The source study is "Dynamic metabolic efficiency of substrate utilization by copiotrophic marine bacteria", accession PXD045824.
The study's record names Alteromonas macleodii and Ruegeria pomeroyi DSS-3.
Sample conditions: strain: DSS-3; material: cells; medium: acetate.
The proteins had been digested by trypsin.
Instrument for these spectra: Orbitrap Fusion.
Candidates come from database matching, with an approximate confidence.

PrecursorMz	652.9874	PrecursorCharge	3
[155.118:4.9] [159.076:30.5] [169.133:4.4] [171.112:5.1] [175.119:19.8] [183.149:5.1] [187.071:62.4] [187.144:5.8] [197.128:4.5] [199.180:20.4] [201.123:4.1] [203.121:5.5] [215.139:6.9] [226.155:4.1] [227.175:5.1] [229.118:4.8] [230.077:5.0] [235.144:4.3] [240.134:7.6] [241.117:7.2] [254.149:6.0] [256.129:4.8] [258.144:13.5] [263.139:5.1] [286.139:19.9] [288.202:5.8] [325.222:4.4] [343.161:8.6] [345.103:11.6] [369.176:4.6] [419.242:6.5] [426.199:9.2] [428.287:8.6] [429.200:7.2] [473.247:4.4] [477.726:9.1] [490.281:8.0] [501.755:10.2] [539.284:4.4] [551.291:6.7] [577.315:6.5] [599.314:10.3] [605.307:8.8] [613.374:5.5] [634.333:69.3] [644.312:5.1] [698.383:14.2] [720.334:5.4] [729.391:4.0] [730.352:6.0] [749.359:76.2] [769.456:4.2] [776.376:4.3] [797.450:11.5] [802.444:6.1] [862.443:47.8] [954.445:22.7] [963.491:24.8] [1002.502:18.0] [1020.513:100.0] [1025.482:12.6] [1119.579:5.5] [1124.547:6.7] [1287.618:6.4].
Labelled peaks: 175.119 (y1), 419.242 (y3), 605.307 (y5), 720.334 (y6), 429.200 (y7^2+), 954.445 (y8), 477.726 (y8^2+), 1025.482 (y9), 1124.547 (y10), 1287.618 (y11), 644.312 (y11^2+), 227.175 (b2), 199.180 (a2)
Candidate peptides:
1) LLDNDVYVAPHDGELMR	confident, 99%
Chemical formula: C85H133N23O28S | Calculated monoisotopic mass: 1955.9411 Da | Precursor mass error: -0.4 ppm | Intensity explained: 16% | Bond coverage: 10 of 16 | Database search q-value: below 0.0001 | From protein: 6-aminohexanoate-cyclic-dimer hydrolase (nylA, Q5LQG3) | Organism: Ruegeria pomeroyi | Measured neutral mass: 1955.940 Da | Order not fixed by the main ion series: D3-V6, G13-E14, L15-M16
Apparently also in the isolation window: DAVGTLDGSAMLR (2+, m/z 653.33): 187.071 (b2), 286.139 (b3), 288.202 (y2), 343.161 (b4), 490.281 (y4), 577.315 (y5), 634.333 (y6), 749.359 (y7), 862.443 (y8), 963.491 (y9), 1020.513 (y10), 1119.579 (y11)